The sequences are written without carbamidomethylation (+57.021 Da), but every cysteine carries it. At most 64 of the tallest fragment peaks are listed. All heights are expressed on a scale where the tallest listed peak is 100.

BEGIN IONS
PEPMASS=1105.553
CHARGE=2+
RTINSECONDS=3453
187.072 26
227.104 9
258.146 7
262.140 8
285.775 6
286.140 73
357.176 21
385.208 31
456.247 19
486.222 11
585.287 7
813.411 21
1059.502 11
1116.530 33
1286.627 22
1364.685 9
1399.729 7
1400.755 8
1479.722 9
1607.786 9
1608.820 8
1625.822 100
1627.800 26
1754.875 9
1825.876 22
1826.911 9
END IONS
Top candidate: DAVVAEPELGLGPLHTAYDDK
Match confidence: 99%
Runners-up: nothing close
Modifications: none; Backbone bonds with an ion: 10 of 20; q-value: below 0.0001; Neutral mass: 2209.091 Da
Identified fragments: y2 at 262.140 | y9 at 1059.502 | y10 at 1116.530 | y12 at 1286.627 | y13 at 1399.729 | y15 at 1625.822 | y15++ at 813.411 | y16 at 1754.875 | y17 at 1825.876 | b2 at 187.072 | b3 at 286.140 | b4 at 385.208 | b5 at 456.247 | b6 at 585.287 | y15-H2O at 1607.786 | a3 at 258.146 | EP internal at 227.104

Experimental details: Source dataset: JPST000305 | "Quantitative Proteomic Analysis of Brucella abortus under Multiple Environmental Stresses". The sample is from Brucella abortus. Sample details: strain: 104-M; material: cells. Proteins were cut into peptides with trypsin. Note that the instrument was Q Exactive.